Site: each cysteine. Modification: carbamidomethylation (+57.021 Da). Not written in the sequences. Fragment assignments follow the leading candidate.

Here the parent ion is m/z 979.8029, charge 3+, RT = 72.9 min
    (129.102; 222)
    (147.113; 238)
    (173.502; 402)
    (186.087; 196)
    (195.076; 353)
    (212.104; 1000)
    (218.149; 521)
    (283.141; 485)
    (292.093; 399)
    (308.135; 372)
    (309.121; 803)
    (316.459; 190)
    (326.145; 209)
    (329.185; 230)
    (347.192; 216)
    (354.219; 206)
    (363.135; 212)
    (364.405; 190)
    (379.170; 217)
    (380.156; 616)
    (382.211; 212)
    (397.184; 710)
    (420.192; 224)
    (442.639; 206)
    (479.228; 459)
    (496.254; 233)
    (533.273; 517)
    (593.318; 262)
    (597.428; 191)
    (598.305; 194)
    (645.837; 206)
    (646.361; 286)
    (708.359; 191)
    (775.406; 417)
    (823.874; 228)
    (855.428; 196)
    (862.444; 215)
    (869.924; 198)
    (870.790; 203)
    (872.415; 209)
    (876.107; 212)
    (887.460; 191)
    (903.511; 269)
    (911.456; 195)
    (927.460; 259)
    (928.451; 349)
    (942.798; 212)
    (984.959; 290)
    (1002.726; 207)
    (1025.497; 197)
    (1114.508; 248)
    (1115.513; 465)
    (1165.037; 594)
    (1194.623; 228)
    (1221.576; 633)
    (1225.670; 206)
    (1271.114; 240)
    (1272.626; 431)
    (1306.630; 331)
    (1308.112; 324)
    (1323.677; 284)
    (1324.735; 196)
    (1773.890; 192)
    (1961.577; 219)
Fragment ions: 147.113 is y1 +K; 218.149 is y2 +A; 347.192 is y3 +E; 533.273 is y4 +W; 646.361 is y5 +L; 775.406 is y6 +E; 903.511 is y7 +K; 1194.623 is y9 +YQ; 1323.677 is y10 +E; 869.924 is y14++; 927.460 is y15++ +D; 984.959 is y16++ +D; 1114.508 is y18++ +CV; 1165.037 is y19++ +T; 1221.576 is y20++ +L; 1271.114 is y21++ +V; 1306.630 is y22++ +A; 212.104 is b2 +NP; 326.145 is b3 +N; 397.184 is b4 +A; 496.254 is b5 +V; 129.102 is y1-H2O; 329.185 is y3-H2O; 1025.497 is y17-H2O++; 195.076 is b2-NH3; 308.135 is b3-H2O; 309.121 is b3-NH3; 379.170 is b4-H2O; 380.156 is b4-NH3; 479.228 is b5-NH3; 186.087 is internal-NA; 283.141 is internal-PNA; 382.211 is internal-PNAV
Proposed peptide: NPNAVLTCVDDSLSQEYQKELWEAK, very strong
Chemical formula: C127H197N33O45S
Explained intensity: 62%
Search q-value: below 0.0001
From protein: Ras GTPase-activating-like protein IQGAP2 (Iqgap2, Q3UQ44)
Protein positions: 239-263
Precursor neutral mass: 2936.387 Da
Order not shown by the fragments: N1-P2, C8-V9, S12-Q15, Y17-Q18

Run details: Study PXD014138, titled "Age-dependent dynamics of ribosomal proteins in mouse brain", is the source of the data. Sample species: Mus musculus. Experimental condition: strain: CD-1 IGS. Protease used: trypsin. Analysis was carried out on Orbitrap Fusion.